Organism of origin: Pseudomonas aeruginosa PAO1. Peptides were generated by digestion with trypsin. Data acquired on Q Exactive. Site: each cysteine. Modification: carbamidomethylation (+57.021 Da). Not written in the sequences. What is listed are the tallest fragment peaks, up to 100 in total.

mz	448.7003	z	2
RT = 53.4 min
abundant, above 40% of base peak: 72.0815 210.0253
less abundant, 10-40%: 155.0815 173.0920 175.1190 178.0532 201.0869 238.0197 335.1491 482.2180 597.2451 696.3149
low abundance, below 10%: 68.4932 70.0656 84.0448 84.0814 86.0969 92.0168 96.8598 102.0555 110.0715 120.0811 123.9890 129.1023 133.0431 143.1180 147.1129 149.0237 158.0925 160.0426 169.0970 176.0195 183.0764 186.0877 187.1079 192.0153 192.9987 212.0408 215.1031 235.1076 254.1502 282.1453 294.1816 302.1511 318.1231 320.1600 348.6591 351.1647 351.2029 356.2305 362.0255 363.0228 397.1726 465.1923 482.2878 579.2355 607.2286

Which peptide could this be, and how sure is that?
EAVDFCR
Conf.: very strong

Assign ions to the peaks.
175.1190 (y_1) | 335.1491 (y_2) | 482.2180 (y_3) | 597.2451 (y_4) | 696.3149 (y_5) | 348.6591 (y_5(2+)) | 201.0869 (b_2) | 158.0925 (y_1-17) | 318.1231 (y_2-17) | 465.1923 (y_3-17) | 579.2355 (y_4-18) | 183.0764 (b_2-18) | 282.1453 (b_3-18) | 397.1726 (b_4-18) | 102.0555 (a_1) | 173.0920 (a_2) | 187.1079 (int. VD-28) | 215.1031 (int. VD) | 72.0815 (immonium V) | 84.0448 (immonium E-18) | 120.0811 (immonium F) | 133.0431 (immonium C(cam))

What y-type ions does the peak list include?
y1, y2, y3, y4 and y5.

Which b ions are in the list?
b2.

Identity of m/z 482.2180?
Ion y_3 is the peak at m/z 482.2180: the last 3 residues (FCR), charge 1+.

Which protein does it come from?
Bifunctional protein PutA (putA, Q9I5F6), residues 667 to 673.